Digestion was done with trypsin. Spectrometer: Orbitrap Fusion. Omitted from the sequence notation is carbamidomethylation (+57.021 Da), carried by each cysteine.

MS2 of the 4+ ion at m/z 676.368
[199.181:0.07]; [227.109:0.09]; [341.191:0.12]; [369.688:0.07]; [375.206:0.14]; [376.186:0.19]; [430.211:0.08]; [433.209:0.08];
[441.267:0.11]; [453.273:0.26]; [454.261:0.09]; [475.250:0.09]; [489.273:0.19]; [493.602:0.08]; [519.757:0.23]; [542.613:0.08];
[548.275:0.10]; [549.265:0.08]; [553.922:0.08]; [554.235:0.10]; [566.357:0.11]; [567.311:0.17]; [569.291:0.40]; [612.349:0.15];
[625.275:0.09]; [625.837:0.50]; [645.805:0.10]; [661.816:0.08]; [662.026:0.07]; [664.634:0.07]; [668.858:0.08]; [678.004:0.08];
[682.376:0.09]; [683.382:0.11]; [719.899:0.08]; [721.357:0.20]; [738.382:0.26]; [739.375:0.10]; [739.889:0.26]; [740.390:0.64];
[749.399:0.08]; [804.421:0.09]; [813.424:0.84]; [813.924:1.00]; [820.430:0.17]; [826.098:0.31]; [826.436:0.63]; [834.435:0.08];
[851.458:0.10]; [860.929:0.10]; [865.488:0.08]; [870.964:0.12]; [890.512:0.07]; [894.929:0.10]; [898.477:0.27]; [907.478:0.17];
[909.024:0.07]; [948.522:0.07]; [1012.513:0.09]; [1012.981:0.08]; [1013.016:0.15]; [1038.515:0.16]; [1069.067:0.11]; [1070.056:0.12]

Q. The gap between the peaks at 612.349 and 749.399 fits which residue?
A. Gap of 137.050 observed, consistent with residue mass 137.059 for histidine (H).

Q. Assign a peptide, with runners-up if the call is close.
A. IIPEIINNGLFDILVMGTHGHTGLK
P(correct): 99%

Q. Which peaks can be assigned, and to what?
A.
a2+ 199.181
y7++ 375.206
internal LFD 376.186
internal GLFD 433.209
internal DILV 441.267
b4+ 453.273
internal LFDI 489.273
y14+++ 493.602
y10++ 519.757
y15+++ 542.613
b5+ 566.357
internal PEIIN 567.311
y11++ 569.291
y6+ 612.349
y12++ 625.837
y13++ 682.376
y14++ 739.889
y7+ 749.399
y15-H2O++ 804.421
y15++ 813.424
y15++ 13C 813.924
y23+++ 826.098
y23+++ 13C 826.436
b8-NH3+ 890.512
y17++ 898.477
y9+ 907.478
y19++ 1012.513
y19++ 13C 1013.016
y10+ 1038.515
y20++ 1069.067